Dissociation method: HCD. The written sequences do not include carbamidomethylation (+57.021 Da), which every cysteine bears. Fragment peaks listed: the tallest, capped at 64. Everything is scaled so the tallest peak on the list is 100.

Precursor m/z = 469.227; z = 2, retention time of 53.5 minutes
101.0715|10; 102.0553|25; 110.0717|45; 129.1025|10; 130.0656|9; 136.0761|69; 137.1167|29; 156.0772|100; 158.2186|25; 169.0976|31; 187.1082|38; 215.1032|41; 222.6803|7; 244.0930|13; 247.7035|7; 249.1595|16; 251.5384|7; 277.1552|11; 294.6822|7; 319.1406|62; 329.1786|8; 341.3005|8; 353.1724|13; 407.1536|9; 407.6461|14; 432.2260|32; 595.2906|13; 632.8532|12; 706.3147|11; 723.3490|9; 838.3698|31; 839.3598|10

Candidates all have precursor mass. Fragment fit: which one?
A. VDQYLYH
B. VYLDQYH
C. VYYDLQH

A (VDQYLYH).

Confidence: 99%
Labelled peaks:
- imm. Q, 101.0715
- imm. H, 110.0717
- imm. Y, 136.0761
- y1, 156.0772
- a2, 187.1082
- b2, 215.1032
- internal DQ, 244.0930
- internal YL-CO, 249.1595
- internal YL, 277.1552
- y2, 319.1406
- y3, 432.2260
- y4, 595.2906
- y5-NH3, 706.3147
- y5, 723.3490
- y6, 838.3698